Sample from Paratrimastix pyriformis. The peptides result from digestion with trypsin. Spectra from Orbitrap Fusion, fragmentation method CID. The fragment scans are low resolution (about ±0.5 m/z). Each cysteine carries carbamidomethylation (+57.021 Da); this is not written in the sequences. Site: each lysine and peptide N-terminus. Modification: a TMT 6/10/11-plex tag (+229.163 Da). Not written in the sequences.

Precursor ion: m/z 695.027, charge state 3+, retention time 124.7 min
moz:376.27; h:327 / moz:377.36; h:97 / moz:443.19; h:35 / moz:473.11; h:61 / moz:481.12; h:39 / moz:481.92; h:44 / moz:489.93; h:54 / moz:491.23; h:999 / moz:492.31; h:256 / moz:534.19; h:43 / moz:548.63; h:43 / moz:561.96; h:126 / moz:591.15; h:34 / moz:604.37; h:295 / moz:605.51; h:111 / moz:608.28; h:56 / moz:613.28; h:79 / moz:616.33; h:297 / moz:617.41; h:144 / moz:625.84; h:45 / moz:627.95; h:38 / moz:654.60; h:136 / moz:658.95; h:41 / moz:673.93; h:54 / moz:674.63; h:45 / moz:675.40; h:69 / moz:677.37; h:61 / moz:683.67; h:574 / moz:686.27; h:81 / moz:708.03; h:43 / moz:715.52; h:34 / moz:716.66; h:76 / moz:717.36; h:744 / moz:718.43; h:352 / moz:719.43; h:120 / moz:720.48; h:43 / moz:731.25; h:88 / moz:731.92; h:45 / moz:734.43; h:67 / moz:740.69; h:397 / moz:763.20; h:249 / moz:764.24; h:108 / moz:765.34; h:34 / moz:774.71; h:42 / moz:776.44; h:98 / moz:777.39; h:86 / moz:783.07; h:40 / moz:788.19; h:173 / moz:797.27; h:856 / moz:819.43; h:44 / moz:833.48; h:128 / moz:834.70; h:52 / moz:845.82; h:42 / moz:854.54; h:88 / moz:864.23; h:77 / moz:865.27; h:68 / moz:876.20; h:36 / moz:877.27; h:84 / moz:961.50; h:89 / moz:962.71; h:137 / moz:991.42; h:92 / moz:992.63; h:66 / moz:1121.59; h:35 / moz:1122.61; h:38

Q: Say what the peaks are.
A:
y(1): 376.27
y(2): 491.23
y(3): 604.37
y(4): 719.43
y(5): 776.44
y(6): 833.48
y(7)++: 481.92
y(8): 1122.61
y(8)++: 561.96
y(10)++: 683.67
y(11)++: 734.43
b(3): 616.33
b(4): 717.36
b(6): 961.50
b(7): 1121.59
b(8)++: 625.84
b(9)++: 654.60
b(11)++: 740.69
b(12)++: 797.27
b(13)++: 854.54
b(11)-H2O++: 731.25
y(1) 13C: 377.36
y(2) 13C: 492.31
y(3) 13C: 605.51
b(3) 13C: 617.41
b(4) 13C: 718.43
y(4) 13C: 720.48

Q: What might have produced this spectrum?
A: CLLTPFCEGGDLDK
Probability correct: 0.99
Alternatives: none close